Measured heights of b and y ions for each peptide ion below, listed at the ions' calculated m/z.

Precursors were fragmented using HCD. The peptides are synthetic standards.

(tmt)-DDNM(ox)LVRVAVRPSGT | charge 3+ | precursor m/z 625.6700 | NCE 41
120.066 16 y1
177.087 10 y2
264.119 3 y3
345.197 32 b1
361.172 45 y4
460.224 90 b2
471.778 10 y9 2+
517.273 13 y5
521.312 10 y10 2+
545.282 10 b7 2+
574.267 100 b3
577.854 19 y11 2+
630.334 13 b9 2+
679.869 6 b10 2+
687.378 52 y7
721.302 26 b4
786.447 55 y8
834.386 10 b5

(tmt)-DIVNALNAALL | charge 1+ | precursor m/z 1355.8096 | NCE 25
345.197 7 b1
458.281 13 b2
557.350 23 b3
671.393 21 b4
742.430 44 b5
855.514 67 b6
969.557 43 b7
1040.594 79 b8
1111.631 100 b9
1224.715 90 b10

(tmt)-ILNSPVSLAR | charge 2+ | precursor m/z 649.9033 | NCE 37
175.119 77 y1
246.156 9 y2
343.254 76 b1
359.240 5 y3
446.272 8 y4
456.338 34 b2
545.341 2 y5
570.381 35 b3
642.393 30 y6
657.413 70 b4
729.425 25 y7
754.466 2 b5
843.468 47 y8
853.534 25 b6
940.567 36 b7
956.552 100 y9
1053.651 12 b8
1124.688 21 b9

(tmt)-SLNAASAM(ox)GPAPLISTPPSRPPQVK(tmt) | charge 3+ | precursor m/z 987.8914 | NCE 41
317.202 59 b1
350.731 2 y4 2+
376.276 45 y1
399.258 9 y5 2+
430.286 44 b2
475.344 17 y2
477.308 3 y6 2+
544.329 91 b3
569.351 5 y8 2+
603.403 9 y3
615.366 85 b4
617.877 54 y9 2+
668.401 10 y10 2+
686.403 83 b5
700.456 23 y4
711.917 7 y11 2+
768.459 8 y12 2+
773.435 72 b6
797.508 100 y5
825.001 2 y13 2+
844.473 60 b7
873.527 26 y14 2+
909.046 2 y15 2+
953.609 4 y6
986.083 5 y17 2+
991.508 13 b8
1040.641 3 y7
1048.529 22 b9
1059.601 3 y18 2+
1137.694 14 y8
1216.619 8 b11
1234.747 83 y9
1335.795 13 y10
1422.827 41 y11
1535.911 16 y12
1648.995 4 y13
1746.047 12 y14
1817.085 3 y15